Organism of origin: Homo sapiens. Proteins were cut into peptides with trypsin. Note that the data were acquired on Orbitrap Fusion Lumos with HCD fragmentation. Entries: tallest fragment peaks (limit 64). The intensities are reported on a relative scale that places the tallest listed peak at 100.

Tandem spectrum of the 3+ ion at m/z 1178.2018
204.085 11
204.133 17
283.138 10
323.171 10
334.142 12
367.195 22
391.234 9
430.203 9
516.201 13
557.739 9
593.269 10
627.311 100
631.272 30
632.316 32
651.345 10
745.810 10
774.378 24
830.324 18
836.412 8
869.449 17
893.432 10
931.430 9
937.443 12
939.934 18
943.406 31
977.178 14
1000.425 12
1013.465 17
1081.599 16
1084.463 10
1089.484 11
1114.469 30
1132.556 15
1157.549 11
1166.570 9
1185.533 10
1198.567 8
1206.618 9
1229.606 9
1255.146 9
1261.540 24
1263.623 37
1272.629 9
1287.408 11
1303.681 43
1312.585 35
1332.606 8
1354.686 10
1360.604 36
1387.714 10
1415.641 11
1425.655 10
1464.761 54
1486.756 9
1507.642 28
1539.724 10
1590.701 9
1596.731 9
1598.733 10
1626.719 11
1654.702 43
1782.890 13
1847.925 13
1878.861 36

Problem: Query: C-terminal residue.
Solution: That is lysine (K).

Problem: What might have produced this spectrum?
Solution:
1. RDEDAENLGNFVM[Oxidation]FPANGNIDLM[Oxidation]YFPYYGK | 99%

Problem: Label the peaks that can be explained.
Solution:
* 627.311 = y5+
* 1654.702 = b14+
* 1878.861 = y16+
* 1360.604 = b12+
* 1312.585 = y10+
* 943.406 = b8+
* 631.272 = b11++
* 1114.469 = b10+
* 1507.642 = b13+
* 1261.540 = b11+
* 774.378 = y6+
* 367.195 = y3+
* 830.324 = b7+
* 939.934 = y16++
* 204.133 = y2+
* 1013.465 = y17++
* 516.201 = b4+
* 1000.425 = b9+
* 937.443 = y7+
* 1626.719 = a14+
* 283.138 = int PAN
* 745.810 = b13-NH3++
* 1425.655 = y11+
* 557.739 = b10++
* 1596.731 = y13+
* 1590.701 = b14-CH4SO+
* 931.430 = y16-NH3++
* 430.203 = int FPAN
* 1332.606 = a12+

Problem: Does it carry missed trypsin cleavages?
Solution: Yes: after R1 (1 in all).

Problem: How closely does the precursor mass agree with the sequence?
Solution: From the calculated m/z, 1178.1990, an error of +2.4 ppm follows.

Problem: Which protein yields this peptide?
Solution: Sodium/potassium-transporting ATPase subunit beta-2 (ATP1B2, P14415), residues 204 to 233.